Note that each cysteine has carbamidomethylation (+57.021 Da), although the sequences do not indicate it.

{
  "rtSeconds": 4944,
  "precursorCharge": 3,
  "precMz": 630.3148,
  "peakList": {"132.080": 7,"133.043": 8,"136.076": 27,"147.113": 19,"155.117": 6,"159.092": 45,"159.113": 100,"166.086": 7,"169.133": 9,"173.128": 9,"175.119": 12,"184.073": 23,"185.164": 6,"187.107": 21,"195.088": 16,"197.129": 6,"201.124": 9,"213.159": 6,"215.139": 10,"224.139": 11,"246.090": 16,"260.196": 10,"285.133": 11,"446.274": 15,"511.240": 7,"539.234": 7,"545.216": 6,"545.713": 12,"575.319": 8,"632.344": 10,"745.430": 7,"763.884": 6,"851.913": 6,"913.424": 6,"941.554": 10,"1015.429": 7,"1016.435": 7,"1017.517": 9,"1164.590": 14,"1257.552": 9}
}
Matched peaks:
y1 +K	147.113
y2 +L	260.196
y3 +W	446.274
y4 +E	575.319
y8	1017.517
y9 +F	1164.590
y14++	851.913
b2 +SV	187.107
a2	159.113
int GH	195.088
int MN	246.090
int HF	285.133
imm W	159.092
Hits:
- SVMNVGHFAEEIEWLK, probability 0.90
Modified residues: none
Chemical formula: C86H129N21O25S
Calculated mass: 1887.9189 Da
Mass error: +1.9 ppm
Intensity explained: 54%
Backbone bonds with an ion: 7 of 15
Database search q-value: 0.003
Protein: Coiled-coil domain-containing protein 14 (JEQ12_001430, A0A836D8K0)
Position in protein: 106-121
Specificity: one end was not made by the enzyme
Order not shown by the fragments: S1-V2, M3-H7, A9-I12

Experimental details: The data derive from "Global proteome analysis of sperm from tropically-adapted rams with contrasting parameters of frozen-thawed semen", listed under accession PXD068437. Sample organism: Ovis aries. Conditions of this sample: strain: hair sheep. The peptides result from digestion with trypsin. Spectra from Q Exactive Plus.